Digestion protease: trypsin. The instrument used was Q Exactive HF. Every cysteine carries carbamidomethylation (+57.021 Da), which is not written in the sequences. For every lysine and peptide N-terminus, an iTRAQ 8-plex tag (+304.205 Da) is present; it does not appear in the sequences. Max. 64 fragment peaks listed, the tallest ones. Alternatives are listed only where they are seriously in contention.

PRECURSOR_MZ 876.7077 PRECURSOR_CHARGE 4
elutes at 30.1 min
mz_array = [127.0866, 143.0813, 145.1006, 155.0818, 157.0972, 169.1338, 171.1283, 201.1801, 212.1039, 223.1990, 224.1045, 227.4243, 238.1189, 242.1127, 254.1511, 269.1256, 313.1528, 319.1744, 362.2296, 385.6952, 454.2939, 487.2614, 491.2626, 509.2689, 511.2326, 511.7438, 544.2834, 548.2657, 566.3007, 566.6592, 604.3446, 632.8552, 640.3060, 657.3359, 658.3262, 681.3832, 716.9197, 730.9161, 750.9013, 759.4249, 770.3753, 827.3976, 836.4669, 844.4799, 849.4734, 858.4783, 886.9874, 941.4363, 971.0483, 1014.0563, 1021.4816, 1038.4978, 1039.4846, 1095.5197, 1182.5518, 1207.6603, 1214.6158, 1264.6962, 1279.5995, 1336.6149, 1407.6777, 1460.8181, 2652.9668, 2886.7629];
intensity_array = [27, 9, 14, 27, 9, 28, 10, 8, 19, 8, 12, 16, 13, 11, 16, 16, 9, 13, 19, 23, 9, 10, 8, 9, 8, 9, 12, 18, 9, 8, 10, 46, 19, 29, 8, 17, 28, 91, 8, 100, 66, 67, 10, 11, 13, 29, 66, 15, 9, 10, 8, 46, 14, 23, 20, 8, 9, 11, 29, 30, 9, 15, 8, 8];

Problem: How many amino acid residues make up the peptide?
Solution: Its length is 33 residues.

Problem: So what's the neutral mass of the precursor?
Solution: (m/z − 1.00728) × 4 = 3502.802 Da.

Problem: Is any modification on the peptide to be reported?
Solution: Yes. Modification entry: oxidation on P2, oxidation on P26 and oxidation on P27.

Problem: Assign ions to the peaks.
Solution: 319.1744 y3, 487.2614 y5, 544.2834 y6, 657.3359 y7, 770.3753 y8, 385.6952 y8^2+, 827.3976 y9, 941.4363 y10, 1038.4978 y11, 1095.5197 y12, 548.2657 y12^2+, 1182.5518 y13, 1279.5995 y14, 640.3060 y14^2+, 1336.6149 y15, 1407.6777 y16, 362.2296 b1, 454.2939 b3^2+, 604.3446 b6^2+, 1264.6962 b7, 632.8552 b7^2+, 681.3832 b8^2+, 1460.8181 b9, 730.9161 b9^2+, 759.4249 b10^2+, 858.4783 b12^2+, 886.9874 b13^2+, 1021.4816 y11-NH3, 511.2326 y11-NH3^2+, 849.4734 b12-H2O^2+, 127.0866 GP-CO internal, 143.0813 AA internal, 155.0818 GP internal, 157.0972 VG internal, 212.1039 PN internal, 224.1045 GPS-H2O internal, 242.1127 GPS internal, 254.1511 GPV internal, 269.1256 NGP internal, 509.2689 PVGPTG internal

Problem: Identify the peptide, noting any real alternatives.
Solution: GP[Oxidation]KGENGPVGPTGPVGAAGPSGPNGP[Oxidation]P[Oxidation]GPAGSR
Assignment confidence: 90%